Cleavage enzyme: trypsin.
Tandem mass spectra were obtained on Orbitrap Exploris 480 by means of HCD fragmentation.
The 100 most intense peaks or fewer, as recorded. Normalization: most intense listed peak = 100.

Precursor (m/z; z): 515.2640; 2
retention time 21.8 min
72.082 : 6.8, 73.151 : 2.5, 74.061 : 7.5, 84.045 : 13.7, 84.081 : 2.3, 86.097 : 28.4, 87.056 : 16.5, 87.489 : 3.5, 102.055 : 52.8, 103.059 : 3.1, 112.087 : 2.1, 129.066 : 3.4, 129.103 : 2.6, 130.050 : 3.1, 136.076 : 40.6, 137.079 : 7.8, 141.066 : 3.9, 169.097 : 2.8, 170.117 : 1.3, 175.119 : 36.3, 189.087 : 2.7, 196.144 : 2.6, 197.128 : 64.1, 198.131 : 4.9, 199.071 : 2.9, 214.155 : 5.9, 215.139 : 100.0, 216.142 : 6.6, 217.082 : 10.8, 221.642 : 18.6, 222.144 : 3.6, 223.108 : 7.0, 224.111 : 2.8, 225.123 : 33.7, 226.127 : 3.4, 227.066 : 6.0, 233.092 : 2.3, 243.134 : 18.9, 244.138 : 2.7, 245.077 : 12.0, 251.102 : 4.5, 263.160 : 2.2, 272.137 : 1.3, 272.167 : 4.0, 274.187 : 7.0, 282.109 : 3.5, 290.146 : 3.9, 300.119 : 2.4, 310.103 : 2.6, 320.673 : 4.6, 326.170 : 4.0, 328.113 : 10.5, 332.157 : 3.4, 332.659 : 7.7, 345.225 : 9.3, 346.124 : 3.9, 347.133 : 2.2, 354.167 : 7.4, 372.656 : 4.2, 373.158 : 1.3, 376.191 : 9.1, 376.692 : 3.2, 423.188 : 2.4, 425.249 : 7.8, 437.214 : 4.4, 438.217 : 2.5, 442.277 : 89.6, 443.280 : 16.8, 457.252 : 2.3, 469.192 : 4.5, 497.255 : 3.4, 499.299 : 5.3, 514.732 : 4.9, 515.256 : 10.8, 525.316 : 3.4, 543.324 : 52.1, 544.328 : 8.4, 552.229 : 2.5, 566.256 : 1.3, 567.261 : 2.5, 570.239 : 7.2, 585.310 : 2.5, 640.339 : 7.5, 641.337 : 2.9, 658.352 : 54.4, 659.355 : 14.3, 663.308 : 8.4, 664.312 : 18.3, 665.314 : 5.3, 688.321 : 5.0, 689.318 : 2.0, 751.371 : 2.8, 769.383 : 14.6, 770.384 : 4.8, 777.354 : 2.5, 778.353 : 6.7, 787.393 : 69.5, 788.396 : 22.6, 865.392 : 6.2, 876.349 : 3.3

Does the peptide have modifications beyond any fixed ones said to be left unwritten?
None to report.

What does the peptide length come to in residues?
Its length is 9 residues.

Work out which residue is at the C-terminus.
R, that is, arginine.

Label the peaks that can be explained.
  72.082 immonium V
  74.061 immonium T
  84.045 immonium E-H2O
  86.097 immonium L/I
  102.055 a1
  103.059 a1 13C
  112.087 immonium R-NH3
  169.097 int PA
  175.119 y1
  189.087 int DT-CO
  199.071 int DT-H2O
  215.139 a2
  216.142 a2 13C
  217.082 int DT
  221.642 y4²⁺
  222.144 y4²⁺ 13C
  225.123 b2-H2O
  226.127 b2-H2O 13C
  227.066 int ED-H2O
  243.134 b2
  244.138 b2 13C
  245.077 int ED
  263.160 y5-H2O²⁺
  272.167 y5²⁺
  274.187 y2
  320.673 y6-H2O²⁺
  328.113 int EDT-H2O
  345.225 y3
  346.124 int EDT
  354.167 b3-H2O
  425.249 y4-NH3
  442.277 y4
  443.280 y4 13C
  469.192 b4-H2O
  525.316 y5-H2O
  543.324 y5
  544.328 y5 13C
  570.239 b5-H2O
  640.339 y6-H2O
  641.337 y6-H2O 13C
  658.352 y6
  659.355 y6 13C
  769.383 y7-H2O
  770.384 y7-H2O 13C
  787.393 y7
  788.396 y7 13C

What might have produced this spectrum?
  ELEDTPAVR: very high
Likely co-fragmented peptide: YSNPEFDR (2+, m/z 514.23): b2 251.102, y2 290.146, y3 437.214, y4 566.256, y5 663.308, y6 777.354